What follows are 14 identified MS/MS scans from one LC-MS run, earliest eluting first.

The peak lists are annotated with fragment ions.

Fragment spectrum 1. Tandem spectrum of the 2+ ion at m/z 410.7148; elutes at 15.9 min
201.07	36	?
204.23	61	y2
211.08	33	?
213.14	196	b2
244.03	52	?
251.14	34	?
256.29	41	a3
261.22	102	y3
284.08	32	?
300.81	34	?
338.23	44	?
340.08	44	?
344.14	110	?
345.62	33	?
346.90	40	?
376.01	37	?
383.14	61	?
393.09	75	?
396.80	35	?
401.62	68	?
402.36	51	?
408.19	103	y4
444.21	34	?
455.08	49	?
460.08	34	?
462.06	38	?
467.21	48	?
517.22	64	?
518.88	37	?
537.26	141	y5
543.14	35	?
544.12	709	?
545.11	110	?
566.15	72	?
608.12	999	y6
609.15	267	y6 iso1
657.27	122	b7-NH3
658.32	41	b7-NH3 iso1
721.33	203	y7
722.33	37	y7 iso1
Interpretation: VIAEM[+15.9949]GGK
Confidence: secure
Other contenders: none
Precursor error: -1.2 ppm | Observed mass: 819.415 Da

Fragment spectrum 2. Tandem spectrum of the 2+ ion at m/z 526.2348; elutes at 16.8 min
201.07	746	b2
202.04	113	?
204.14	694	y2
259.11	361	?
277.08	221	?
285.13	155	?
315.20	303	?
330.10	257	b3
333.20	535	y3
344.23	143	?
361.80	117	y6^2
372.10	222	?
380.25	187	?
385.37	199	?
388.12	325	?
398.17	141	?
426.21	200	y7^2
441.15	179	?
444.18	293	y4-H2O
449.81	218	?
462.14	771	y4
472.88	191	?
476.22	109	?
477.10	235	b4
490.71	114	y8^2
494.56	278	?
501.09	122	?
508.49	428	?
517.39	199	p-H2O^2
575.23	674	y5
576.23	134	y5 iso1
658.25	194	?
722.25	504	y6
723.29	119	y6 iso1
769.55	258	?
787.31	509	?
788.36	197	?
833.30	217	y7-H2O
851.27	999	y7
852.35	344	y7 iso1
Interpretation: AEEM[+15.9949]IEEGK
Confidence: secure
Other contenders: none
Precursor error: +1.1 ppm | Protein match: Transaldolase (tal, P19669) | Observed mass: 1050.455 Da

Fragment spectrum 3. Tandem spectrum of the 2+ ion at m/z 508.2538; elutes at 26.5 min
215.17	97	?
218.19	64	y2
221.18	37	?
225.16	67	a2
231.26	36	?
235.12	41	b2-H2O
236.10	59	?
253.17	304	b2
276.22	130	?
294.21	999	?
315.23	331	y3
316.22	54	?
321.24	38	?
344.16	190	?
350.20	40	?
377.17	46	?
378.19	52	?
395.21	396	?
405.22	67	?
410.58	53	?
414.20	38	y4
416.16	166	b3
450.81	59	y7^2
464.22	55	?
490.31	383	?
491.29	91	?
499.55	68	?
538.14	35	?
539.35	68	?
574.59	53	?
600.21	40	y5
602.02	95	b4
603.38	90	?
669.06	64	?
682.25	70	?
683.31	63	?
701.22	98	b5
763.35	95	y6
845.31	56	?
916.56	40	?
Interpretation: DHYWVPAK
Confidence: secure
Other contenders: none
Precursor error: +0.7 ppm | Protein match: Polyketide synthase PksJ (pksJ, P40806) | Observed mass: 1014.493 Da

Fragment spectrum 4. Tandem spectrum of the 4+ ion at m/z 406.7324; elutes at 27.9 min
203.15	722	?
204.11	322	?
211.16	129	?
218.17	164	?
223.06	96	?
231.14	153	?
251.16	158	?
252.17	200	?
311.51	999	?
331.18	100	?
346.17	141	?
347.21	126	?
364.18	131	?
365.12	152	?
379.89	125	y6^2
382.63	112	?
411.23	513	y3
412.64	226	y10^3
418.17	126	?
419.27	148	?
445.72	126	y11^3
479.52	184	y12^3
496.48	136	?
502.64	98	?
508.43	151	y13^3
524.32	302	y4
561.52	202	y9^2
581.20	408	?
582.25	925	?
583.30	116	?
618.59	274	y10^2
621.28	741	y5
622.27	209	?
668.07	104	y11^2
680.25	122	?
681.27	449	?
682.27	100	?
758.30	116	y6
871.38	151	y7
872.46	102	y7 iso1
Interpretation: TSTVNHILHPLVHR
Confidence: secure
Other contenders: none
Precursor error: -0.0 ppm | Protein match: Polyketide synthase PksM (pksM, P40872) | Observed mass: 1622.900 Da

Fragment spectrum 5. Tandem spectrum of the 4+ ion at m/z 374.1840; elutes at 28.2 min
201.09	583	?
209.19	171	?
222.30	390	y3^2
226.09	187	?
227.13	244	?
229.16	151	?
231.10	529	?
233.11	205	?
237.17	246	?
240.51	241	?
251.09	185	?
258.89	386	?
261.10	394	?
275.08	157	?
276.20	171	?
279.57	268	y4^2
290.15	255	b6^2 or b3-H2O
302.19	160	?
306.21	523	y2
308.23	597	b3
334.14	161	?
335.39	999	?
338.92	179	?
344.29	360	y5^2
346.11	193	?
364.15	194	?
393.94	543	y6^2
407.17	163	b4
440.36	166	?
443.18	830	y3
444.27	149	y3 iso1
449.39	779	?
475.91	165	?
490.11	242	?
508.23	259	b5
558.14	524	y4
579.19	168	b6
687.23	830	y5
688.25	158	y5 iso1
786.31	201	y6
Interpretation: GLHVTAEVEDHMR
Confidence: secure
Other contenders: none
Precursor error: -1.6 ppm | Protein match: Alanine--tRNA ligase (alaS, O34526) | Observed mass: 1492.707 Da

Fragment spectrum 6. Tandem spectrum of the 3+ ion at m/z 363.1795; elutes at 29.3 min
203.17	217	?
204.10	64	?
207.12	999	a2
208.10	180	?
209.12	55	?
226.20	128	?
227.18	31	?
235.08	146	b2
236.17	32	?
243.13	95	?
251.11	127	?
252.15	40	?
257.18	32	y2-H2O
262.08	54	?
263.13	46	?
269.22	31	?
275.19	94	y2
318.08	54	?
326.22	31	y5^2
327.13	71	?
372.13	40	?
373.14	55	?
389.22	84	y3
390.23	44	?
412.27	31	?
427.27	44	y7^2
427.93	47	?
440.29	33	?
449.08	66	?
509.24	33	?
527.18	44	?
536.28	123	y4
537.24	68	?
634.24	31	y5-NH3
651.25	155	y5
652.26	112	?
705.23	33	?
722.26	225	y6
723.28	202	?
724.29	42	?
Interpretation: SFMADFNKK
Confidence: secure
Other contenders: none
Precursor error: -0.1 ppm | Protein match: Iron(3+)-hydroxamate-binding protein YxeB (yxeB, P54941) | Observed mass: 1086.517 Da

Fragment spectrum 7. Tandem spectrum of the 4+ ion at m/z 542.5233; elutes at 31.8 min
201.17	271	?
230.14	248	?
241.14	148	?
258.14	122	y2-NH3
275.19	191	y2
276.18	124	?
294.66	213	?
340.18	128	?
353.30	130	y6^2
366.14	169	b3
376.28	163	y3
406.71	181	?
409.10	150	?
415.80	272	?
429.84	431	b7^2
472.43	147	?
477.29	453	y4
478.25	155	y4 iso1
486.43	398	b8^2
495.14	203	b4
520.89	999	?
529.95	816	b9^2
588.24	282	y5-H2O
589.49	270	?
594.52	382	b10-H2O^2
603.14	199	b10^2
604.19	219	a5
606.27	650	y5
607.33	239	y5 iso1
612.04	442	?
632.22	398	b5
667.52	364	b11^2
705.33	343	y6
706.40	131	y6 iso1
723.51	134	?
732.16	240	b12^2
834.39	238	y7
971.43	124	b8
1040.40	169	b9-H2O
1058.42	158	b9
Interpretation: DLHEHPELSFQEVETTKK
Confidence: secure
Other contenders: none
Precursor error: +2.2 ppm | Protein match: N-acetylcysteine deacetylase (scmP, P54955) | Observed mass: 2166.064 Da

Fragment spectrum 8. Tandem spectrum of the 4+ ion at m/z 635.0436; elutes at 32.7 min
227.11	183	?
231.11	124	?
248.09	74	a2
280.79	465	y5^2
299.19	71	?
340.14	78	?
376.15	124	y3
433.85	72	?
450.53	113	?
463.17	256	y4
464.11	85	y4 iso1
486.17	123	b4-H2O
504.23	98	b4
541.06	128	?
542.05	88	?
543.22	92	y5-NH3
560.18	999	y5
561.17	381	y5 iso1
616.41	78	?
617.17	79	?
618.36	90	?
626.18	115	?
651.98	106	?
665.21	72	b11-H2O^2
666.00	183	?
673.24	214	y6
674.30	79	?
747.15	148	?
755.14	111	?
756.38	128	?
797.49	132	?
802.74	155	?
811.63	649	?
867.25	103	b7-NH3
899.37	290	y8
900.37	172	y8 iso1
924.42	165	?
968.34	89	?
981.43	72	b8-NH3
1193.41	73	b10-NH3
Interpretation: QFLDEHNNPDHYQPELPSSNR
Confidence: probable
Other contenders: none
Precursor error: +3.4 ppm | Protein match: Toxin YqcG (yqcG, P45942) | Observed mass: 2536.145 Da

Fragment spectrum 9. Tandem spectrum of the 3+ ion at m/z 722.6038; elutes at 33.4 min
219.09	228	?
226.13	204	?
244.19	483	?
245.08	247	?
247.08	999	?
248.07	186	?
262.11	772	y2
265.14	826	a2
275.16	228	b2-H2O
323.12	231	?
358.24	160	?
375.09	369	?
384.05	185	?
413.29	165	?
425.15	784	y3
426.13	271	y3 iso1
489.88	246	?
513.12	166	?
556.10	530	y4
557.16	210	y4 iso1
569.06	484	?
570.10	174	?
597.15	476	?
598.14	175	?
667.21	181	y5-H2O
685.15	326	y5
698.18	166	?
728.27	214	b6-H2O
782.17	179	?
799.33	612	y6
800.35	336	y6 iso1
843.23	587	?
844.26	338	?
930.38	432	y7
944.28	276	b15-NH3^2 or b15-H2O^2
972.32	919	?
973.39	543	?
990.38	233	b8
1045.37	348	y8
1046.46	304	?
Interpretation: EYGQHMDEMDMNEMYDK
Confidence: secure
Other contenders: none
Precursor error: +2.3 ppm | Protein match: Ribonucleoside-diphosphate reductase subunit alpha (nrdE, P50620) | Observed mass: 2164.790 Da

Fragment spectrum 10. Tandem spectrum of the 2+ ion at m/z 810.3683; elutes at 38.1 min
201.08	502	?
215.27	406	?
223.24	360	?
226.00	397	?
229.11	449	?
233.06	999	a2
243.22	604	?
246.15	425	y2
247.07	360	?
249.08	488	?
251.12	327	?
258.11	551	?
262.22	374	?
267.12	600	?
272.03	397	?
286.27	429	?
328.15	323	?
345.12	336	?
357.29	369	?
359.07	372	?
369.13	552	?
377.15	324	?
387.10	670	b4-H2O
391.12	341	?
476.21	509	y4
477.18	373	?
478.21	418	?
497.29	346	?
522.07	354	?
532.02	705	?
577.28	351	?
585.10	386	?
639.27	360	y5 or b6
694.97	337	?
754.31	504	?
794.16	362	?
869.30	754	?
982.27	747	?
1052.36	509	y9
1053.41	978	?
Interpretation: EMGSYALDNYTEVK
Confidence: probable
Other contenders: none
Precursor error: +2.2 ppm | Protein match: Putative aldehyde dehydrogenase DhaS (dhaS, O34660) | Observed mass: 1618.722 Da

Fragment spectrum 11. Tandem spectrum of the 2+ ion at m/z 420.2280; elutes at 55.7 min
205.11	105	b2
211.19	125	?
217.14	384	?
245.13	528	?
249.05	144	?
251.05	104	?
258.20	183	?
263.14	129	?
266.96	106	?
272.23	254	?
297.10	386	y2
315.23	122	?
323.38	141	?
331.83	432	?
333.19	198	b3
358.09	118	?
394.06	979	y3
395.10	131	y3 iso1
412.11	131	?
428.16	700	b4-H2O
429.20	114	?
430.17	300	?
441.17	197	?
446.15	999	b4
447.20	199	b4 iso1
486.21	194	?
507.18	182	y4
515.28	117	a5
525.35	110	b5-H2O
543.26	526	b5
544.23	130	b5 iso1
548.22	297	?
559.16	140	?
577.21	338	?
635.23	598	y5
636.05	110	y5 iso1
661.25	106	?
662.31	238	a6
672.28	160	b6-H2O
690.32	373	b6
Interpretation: GFKLPFM
Confidence: secure
Other contenders: none
Precursor error: +0.4 ppm | Protein match: Signal recognition particle protein (ffh, P37105) | Observed mass: 838.441 Da

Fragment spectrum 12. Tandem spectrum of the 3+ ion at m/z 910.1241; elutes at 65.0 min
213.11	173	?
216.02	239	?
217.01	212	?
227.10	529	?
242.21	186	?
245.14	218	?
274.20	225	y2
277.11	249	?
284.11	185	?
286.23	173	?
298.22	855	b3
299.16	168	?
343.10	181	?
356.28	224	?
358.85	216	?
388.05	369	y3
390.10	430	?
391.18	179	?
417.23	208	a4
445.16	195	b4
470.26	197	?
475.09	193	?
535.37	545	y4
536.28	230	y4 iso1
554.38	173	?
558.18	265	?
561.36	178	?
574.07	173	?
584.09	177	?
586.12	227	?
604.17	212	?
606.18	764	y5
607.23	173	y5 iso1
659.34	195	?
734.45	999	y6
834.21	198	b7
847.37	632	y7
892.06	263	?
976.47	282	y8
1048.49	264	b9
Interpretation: AILFPEYITPEESDFELQAFNVR
Confidence: secure
Other contenders: none
Precursor error: +2.7 ppm | Protein match: Ribosome-associated protein quality control protein P2 (rqcP2, P71020) | Observed mass: 2727.350 Da

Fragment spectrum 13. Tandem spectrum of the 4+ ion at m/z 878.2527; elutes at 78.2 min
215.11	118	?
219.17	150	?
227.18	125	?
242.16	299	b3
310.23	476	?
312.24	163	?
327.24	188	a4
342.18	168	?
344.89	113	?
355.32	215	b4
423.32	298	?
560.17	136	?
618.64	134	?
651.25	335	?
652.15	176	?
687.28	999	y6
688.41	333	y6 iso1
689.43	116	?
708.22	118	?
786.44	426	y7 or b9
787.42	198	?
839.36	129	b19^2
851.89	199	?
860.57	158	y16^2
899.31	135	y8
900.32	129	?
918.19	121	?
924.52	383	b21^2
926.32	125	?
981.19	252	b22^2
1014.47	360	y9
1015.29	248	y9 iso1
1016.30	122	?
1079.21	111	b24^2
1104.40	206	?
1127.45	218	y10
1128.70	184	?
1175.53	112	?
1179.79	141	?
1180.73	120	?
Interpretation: AAVLGSGVMGSGIAAHLANIGIPVLLLDIVPNDLTK
Confidence: probable
Other contenders: none
Precursor error: +3.6 ppm | Protein match: Probable 3-hydroxyacyl-CoA dehydrogenase (fadN, O32178) | Observed mass: 3508.982 Da

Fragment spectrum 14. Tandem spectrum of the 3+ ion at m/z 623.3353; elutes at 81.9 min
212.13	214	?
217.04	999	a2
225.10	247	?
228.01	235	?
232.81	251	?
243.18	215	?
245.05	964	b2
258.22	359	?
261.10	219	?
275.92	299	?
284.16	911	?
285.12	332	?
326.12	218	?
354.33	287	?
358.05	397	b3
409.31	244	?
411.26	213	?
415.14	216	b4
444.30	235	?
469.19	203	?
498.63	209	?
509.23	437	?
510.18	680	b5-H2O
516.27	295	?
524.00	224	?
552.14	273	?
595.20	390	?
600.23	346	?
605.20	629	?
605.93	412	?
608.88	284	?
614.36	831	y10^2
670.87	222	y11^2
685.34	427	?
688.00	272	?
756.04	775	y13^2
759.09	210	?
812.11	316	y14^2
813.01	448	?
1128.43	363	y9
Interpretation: DELGLLVDFMAELFKK
Confidence: probable
Other contenders: none
Precursor error: +2.1 ppm | Protein match: Uncharacterized protein YmfK (ymfK, O31769) | Observed mass: 1866.984 Da

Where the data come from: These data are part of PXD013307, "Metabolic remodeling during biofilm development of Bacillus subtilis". The material is from Bacillus subtilis subsp. subtilis NCIB 3610 = ATCC 6051 = DSM 10. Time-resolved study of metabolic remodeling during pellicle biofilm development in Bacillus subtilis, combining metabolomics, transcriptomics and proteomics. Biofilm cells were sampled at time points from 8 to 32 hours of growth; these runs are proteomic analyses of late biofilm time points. Sample conditions: strain: NCIB 3610; material: pellicle biofilm cells; time: 32 h. Enzyme used for proteolysis: trypsin. Fragmented using HCD. Low-resolution MS/MS; allow 0.5 m/z on fragment masses.